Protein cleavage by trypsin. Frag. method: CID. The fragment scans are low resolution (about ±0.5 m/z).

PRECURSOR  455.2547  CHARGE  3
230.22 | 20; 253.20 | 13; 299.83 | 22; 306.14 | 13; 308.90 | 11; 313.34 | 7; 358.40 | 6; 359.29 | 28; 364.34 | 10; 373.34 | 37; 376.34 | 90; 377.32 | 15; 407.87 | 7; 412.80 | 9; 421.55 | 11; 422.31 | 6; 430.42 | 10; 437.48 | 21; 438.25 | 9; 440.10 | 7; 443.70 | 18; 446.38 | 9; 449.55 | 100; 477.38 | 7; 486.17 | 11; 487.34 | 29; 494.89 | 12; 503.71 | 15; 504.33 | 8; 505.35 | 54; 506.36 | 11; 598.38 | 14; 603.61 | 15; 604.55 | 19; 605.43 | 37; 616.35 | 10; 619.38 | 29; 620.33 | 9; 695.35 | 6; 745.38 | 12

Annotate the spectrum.
376.34 (y1 +K(+229.16)) | 505.35 (y2 +E) | 253.20 (y2 2+) | 619.38 (y3 +N) | 487.34 (b2 +EK(+229.16)) | 616.35 (b3 +E) | 308.90 (b3 2+) | 745.38 (b4 +E) | 373.34 (b4 2+) | 494.89 (b6 2+ +NE) | 358.40 (y1-H2O) | 359.29 (y1-NH3) | 598.38 (b3-H2O) | 364.34 (b4-H2O 2+) | 430.42 (b5 2+ or y5-H2O 2+) | 449.55 (parent-H2O 3+) | 377.32 (y1 isotope) | 506.36 (y2 isotope) | 620.33 (y3 isotope)

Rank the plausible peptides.
EK(+229.16)EENEK(+229.16)
ID confidence: fairly confident, 95%
Alternatives: none in contention

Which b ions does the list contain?
b2, b3, b4 and b6.